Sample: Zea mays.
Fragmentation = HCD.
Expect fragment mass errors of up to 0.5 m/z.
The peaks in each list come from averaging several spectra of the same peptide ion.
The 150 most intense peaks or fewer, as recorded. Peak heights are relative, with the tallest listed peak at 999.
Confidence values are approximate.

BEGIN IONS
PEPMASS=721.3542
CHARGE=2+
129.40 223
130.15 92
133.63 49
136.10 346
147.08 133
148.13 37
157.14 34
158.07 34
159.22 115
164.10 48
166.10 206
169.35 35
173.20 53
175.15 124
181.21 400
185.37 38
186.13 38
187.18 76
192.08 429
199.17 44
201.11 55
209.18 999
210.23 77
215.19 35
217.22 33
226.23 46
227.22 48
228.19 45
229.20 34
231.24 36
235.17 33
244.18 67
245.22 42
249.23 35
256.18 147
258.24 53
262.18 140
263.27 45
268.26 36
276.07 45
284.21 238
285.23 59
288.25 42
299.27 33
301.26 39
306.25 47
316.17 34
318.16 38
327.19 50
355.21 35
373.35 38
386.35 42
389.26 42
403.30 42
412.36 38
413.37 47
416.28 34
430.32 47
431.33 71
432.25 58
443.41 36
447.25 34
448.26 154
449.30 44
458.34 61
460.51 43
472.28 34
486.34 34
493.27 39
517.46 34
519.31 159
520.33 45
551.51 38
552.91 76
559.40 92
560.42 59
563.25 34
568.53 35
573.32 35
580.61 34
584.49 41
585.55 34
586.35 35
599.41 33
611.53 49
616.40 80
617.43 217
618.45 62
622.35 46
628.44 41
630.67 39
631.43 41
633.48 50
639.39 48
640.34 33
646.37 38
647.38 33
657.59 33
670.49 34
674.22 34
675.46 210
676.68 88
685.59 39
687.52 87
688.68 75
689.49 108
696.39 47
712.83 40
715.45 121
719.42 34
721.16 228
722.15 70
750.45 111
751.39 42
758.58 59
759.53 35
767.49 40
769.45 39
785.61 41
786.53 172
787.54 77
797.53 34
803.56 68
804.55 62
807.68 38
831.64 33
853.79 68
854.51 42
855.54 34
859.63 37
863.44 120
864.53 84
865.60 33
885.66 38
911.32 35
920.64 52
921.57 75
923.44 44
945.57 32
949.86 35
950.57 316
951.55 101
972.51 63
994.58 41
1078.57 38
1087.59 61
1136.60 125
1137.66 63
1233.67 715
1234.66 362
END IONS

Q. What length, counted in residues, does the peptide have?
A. Number of residues: 12.

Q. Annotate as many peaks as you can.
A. 130.15 -> y1-NH3, 147.08 -> y1, 159.22 -> Imm-W, 181.21 -> a2, 209.18 -> b2, 244.18 -> y2-H2O, 262.18 -> y2, 288.25 -> b3-H2O, 306.25 -> b3, 448.26 -> y3, 449.30 -> y3 isotope, 519.31 -> y4, 520.33 -> y4 isotope, 617.43 -> y10++, 639.39 -> b5, 675.46 -> y6, 750.45 -> b6-NH3, 751.39 -> b6-NH3 isotope, 767.49 -> b6, 923.44 -> b8, 950.57 -> y8, 951.55 -> y8 isotope, 994.58 -> b9, 1136.60 -> y9, 1137.66 -> y9 isotope, 1233.67 -> y10, 1234.66 -> y10 isotope

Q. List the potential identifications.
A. AHPWFQGVAWDK [high]

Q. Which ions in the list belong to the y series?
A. y1, y2, y3, y4, y6, y8, y9 and y10.

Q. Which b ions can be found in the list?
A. b2, b3, b5, b6, b8 and b9.